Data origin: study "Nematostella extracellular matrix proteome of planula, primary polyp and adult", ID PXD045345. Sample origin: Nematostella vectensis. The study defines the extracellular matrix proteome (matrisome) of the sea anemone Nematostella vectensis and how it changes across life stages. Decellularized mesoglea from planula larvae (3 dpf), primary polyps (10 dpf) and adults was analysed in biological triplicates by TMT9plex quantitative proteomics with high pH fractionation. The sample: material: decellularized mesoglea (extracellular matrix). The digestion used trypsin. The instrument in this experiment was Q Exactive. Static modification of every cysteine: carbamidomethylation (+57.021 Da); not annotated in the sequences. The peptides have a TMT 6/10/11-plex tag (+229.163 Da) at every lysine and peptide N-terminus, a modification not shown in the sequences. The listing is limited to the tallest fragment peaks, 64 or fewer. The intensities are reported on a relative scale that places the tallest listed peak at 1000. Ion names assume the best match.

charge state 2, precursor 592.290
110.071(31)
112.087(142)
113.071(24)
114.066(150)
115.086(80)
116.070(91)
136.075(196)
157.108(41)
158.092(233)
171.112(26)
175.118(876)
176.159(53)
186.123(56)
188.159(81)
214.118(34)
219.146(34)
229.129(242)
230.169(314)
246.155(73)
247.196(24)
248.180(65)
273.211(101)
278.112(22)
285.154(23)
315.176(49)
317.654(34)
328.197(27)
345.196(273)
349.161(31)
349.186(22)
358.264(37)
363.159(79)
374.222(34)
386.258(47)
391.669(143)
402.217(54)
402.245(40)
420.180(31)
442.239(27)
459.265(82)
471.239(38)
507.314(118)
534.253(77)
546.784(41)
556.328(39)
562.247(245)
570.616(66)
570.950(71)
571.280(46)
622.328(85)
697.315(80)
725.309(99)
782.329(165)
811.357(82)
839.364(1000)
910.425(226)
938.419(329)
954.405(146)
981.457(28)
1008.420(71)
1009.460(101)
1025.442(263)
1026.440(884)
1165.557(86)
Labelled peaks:
y1 +R: 175.118
y2 +A: 246.155
y4 +GV: 402.245
y5 +G: 459.265
y6 +Y: 622.328
b1 +D: 345.196
b2 +G: 402.217
b3 +C: 562.247
b4 +Y: 725.309
b5 +G: 782.329
b7 +GV: 938.419
b8 +A: 1009.460
y1-H2O: 157.108
y1-NH3: 158.092
y2-NH3: 229.129
y3-NH3: 328.197
y5-NH3: 442.239
a2: 374.222
a3: 534.253
a4: 697.315
a7: 910.425
a8: 981.457
internal-VA: 171.112
internal-GGV: 214.118
internal-YGG: 278.112
internal-GGVA: 285.154
imm R-NH3: 112.087
imm Y: 136.075
whole tag: 230.169
Assignment: DGCYGGVAR (99%)
Mods: only the fixed ones
Formula: C46[13C]4H79N14[15N]O16S
Cleavages seen: 7 of 8
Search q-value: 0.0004
Taxon: Nematostella vectensis
Measured neutral mass: 1182.565 Da